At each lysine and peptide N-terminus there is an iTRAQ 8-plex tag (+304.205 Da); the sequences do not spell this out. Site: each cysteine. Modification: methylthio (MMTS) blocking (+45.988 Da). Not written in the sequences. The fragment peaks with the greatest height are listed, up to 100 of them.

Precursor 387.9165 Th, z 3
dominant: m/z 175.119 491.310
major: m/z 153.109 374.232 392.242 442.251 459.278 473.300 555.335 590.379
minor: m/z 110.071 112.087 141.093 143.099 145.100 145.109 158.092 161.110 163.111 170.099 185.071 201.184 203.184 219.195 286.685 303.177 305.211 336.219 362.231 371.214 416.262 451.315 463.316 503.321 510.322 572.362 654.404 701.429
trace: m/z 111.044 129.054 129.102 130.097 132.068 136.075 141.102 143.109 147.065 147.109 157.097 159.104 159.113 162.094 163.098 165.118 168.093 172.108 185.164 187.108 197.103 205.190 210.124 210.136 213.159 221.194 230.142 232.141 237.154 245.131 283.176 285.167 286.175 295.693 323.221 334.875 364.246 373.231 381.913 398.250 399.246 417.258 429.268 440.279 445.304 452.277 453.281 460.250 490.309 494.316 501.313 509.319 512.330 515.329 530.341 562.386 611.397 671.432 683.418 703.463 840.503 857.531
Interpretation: SVVLAGRR [0.99]
Modifications: only the fixed ones
Molecular formula: C43[13C]7H92N17[15N]O13
Calculated mass: 1160.7296 Da
Error: -1.7 ppm
Share of listed intensity explained: 50%
Bonds covered: 5 of 7
Observed mass: 1160.728 Da
Stretches of unproven order: A5-R7
Fragment assignments: 112.087 = imm R-NH3; 158.092 = y1-NH3; 175.119 = y1; 185.164 = int(VL-CO); 213.159 = int(VL); 230.142 = y4++; 285.167 = int(AGR); 286.685 = y5++; 305.211 = intact tag; 336.219 = y6++; 364.246 = a1; 371.214 = y3-NH3; 381.913 = p-H2O+++; 392.242 = b1; 398.250 = int(LAGR); 442.251 = y4-NH3; 459.278 = y4; 463.316 = a2; 473.300 = b2-H2O; 491.310 = b2; 494.316 = b7++; 555.335 = y5-NH3; 562.386 = a3; 572.362 = y5; 590.379 = b3; 654.404 = y6-NH3; 671.432 = y6; 703.463 = b4

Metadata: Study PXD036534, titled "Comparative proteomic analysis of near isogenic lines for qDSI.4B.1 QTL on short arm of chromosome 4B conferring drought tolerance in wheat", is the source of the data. organism=Triticum aestivum. Conditions of this sample: strain: near-isogenic line pair qDSI.4B.1-8; material: flag leaf; time: 7 days after anthesis; fraction: 8. The digestion used trypsin. Which instrument? Q Exactive HF.